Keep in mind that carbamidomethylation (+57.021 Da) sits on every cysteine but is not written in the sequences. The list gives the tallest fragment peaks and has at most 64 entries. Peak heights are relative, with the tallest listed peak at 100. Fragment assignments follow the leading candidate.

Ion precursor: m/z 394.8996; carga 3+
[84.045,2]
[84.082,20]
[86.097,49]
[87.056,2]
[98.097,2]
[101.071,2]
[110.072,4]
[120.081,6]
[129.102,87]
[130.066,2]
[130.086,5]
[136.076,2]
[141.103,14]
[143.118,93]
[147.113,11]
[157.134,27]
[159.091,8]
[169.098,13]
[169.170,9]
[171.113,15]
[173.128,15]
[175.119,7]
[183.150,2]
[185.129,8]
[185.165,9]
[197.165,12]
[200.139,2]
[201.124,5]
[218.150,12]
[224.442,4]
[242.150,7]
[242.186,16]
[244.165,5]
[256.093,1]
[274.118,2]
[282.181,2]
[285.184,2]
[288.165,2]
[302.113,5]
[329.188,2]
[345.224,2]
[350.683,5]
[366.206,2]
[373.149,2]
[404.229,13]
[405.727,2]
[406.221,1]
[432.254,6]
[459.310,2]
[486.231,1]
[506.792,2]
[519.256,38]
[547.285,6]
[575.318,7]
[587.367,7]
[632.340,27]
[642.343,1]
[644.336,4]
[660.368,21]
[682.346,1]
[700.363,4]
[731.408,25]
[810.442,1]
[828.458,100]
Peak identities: 147.113 [y1 +K] | 432.254 [y3 +RE] | 547.285 [y4 +D] | 660.368 [y5 +L] | 731.408 [y6 +A] | 366.206 [y6(2+)] | 828.458 [y7 +P] | 506.792 [y9(2+) +AL] | 171.113 [b2 +GI] | 242.150 [b3 +A] | 129.102 [y1-H2O] | 130.086 [y1-NH3] | 810.442 [y7-H2O] | 405.727 [y7-H2O(2+)] | 406.221 [y7-NH3(2+)] | 143.118 [a2] | 141.103 [internal PA-CO] | 157.134 [internal IA-CO] | 169.098 [internal PA] | 185.129 [internal IA] | 282.181 [internal ALP] | 84.045 [imm E-H2O] | 84.082 [imm K-NH3] | 86.097 [imm L/I]
Match: GIALPALDREK
Reliability: confident, 99%
Modifications: none
Elemental formula: C52H91N15O16
Theoretical neutral mass: 1181.6768 Da
Precursor error: +0.1 ppm
Bond coverage: 8 of 10
Neutral mass: 1181.677 Da

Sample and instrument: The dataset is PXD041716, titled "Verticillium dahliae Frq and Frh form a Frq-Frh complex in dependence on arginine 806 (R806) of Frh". Species sampled: Verticillium dahliae JR2. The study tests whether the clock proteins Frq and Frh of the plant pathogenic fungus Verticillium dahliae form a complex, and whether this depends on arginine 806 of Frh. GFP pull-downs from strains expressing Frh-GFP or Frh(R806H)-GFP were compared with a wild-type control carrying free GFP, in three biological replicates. Sample details: strain: JR2; material: mycelium; medium: simulated xylem medium; time: 2 days; extract: GFP pull-down eluate. Digest: trypsin. These spectra were measured on Q Exactive HF. The peak lists were processed by MaxQuant, which moves fragments of known charge to their 1+ m/z.